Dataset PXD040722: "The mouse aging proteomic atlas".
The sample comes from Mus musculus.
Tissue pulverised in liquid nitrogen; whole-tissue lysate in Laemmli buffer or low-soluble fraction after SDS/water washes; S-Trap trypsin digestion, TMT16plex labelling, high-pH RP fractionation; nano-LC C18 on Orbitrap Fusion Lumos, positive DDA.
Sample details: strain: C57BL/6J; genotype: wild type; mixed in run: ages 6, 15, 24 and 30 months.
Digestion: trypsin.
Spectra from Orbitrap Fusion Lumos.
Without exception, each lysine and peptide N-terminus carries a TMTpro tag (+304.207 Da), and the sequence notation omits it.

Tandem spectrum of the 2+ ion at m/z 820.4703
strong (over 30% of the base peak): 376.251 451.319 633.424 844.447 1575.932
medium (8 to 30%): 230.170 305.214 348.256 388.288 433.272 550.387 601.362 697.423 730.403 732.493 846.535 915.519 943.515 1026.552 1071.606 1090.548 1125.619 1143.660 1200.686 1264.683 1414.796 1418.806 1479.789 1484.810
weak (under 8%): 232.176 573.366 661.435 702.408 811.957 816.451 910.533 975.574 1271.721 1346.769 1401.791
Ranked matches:
1) AGPAENVM(+15.99)VK [near certain, 99%]
Modifications: oxidation on M8; Monoisotopic mass: 1638.9260 Da; Matched intensity: 68%; Bond coverage: 8 of 9; From protein: Myosin-binding protein C, fast-type (Mybpc2, Q5XKE0); Location: 928-937; Measured neutral mass: 1638.926 Da; Order not fixed by the main ion series: P3-A4
Fragment matches:
intact tag: 305.214
a1: 348.256
b1: 376.251
b2: 433.272
y1: 451.319
y2: 550.387
a4: 573.366
b4: 601.362
y3-CH4SO: 633.424
y3: 697.423
a5: 702.408
b5: 730.403
y4-CH4SO: 732.493
p-NH3++: 811.957
a6: 816.451
b6: 844.447
y5-CH4SO: 846.535
y5: 910.533
a7: 915.519
b7: 943.515
y6-CH4SO: 975.574
b8-CH4SO: 1026.552
b8: 1090.548
b9-CH4SO: 1125.619
y8-CH4SO: 1143.660
y9-CH4SO: 1200.686
y9: 1264.683